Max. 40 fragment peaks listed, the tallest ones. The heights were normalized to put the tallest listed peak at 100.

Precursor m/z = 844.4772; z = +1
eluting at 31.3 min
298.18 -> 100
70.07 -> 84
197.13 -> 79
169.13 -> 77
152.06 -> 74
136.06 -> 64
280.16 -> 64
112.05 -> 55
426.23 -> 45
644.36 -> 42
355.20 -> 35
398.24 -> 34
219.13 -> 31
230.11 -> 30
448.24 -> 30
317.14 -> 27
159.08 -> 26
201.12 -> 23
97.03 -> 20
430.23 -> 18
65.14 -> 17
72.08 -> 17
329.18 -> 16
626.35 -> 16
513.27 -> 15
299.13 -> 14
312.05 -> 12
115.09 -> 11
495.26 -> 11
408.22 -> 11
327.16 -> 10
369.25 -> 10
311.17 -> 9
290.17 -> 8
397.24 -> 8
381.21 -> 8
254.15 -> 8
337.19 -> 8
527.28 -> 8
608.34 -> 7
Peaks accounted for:
ion	m/z
y_2	219.13
y_3	290.17
y_5	448.24
y_7	644.36
b_2	201.12
b_3	298.18
b_4	397.24
b_7	626.35
y_4-H2O	329.18
y_5-H2O	430.23
b_7-H2O	608.34
a_4	369.25
internal-TGA	230.11
internal-TGAS	317.14
internal-PVTG	355.20
internal-PVTGA	426.23
internal-PVTGAS	513.27
imm. P	70.07
imm. V	72.08
Plausible peptides:
#1 VTPVTGASL, almost certain
Modified residues: none

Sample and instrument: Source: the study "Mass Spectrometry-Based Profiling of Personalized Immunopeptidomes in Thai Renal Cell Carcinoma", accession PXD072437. Biological source: Homo sapiens. Immunopeptidomes of renal cell carcinoma tumours from 13 patients were profiled to find tumour-specific HLA class I ligands and neoantigens. Patient exome sequencing gave personalised protein databases. Peptides were identified by database search and de novo sequencing, and each tumour's peptides were fractionated and run as a fraction series. The spectra come from peptides that were not subjected to protease digestion. For these measurements the instrument was Q Exactive HF.